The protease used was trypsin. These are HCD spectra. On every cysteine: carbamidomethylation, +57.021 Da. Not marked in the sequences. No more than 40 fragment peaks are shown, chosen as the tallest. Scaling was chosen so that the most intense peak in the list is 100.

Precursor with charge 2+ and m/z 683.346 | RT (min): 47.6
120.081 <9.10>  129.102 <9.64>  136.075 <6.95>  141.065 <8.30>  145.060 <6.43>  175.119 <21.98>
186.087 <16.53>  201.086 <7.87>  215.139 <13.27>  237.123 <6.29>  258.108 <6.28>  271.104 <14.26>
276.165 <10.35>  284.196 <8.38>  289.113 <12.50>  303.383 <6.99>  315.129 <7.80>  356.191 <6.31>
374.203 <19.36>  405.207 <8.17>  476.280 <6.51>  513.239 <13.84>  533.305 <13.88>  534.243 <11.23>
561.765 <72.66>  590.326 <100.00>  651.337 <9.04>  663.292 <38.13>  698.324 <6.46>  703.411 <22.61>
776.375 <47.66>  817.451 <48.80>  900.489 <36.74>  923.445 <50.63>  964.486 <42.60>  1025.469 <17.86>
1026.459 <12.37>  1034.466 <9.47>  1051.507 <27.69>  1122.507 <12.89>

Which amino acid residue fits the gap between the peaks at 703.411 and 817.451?
The interval measures 114.040 and matches asparagine (N), residue mass 114.043.

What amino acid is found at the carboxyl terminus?
R (arginine).

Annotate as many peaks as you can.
{"b2": 145.060, "y1": 175.119, "internal-LT": 215.139, "b4-H2O": 271.104, "y2": 276.165, "b4": 289.113, "y4": 476.280, "y5": 533.305, "y6": 590.326, "y7": 703.411, "y8": 817.451, "y9-CH4SO": 900.489, "y9": 964.486}

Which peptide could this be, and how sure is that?
SGSGIM(ox)NLGGSLTR
Estimated confidence: 99%